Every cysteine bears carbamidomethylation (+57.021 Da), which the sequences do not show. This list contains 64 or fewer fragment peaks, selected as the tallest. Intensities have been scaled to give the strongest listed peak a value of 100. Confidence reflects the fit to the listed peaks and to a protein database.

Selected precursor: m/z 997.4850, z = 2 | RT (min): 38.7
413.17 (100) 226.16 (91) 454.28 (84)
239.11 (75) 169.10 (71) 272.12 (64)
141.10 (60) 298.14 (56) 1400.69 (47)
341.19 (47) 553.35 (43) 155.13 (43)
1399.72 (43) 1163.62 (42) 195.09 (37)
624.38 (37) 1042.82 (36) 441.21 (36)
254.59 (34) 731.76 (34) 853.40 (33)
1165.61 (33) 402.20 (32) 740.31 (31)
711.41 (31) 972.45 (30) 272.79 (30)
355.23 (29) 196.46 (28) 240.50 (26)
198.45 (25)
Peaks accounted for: 155.13 y1; 226.16 y2; 341.19 y3; 454.28 y4; 553.35 y5; 624.38 y6; 711.41 y7; 1163.62 y11; 272.12 b3; 853.40 y16-NH3 2+; 298.14 int. PAE; 413.17 int. DPAE
Proposed sequence: VGDPAEDFGTFFSAVIDAK[+8.0142] - high
Modified residues: a heavy SILAC label on K19; Molecular formula: C85[13C]6H132N18[15N]2O30; Calculated mass: 1992.9560 Da; Error: -0.3 ppm; Backbone bonds with an ion: 9 of 18; Observed mass: 1992.955 Da; Order not shown by the fragments: V1-D3, P4-F8, G9-F12

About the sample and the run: Species sampled: Mus musculus. Differentiated mouse C2C12 myotubes were pulse-labelled with heavy SILAC amino acids for 6 or 7 hours. Mitochondrial complexes were separated by blue native PAGE and the gel was cut into 48 slices, to measure protein exchange rates within mitochondrial complexes. Recorded for this sample: strain: C2C12; material: differentiated myotubes, mitochondrial fraction; treatment: pulsed SILAC heavy arginine and lysine; time: 6 hours labelling. Enzyme: trypsin. Run on Q Exactive, fragmented with HCD.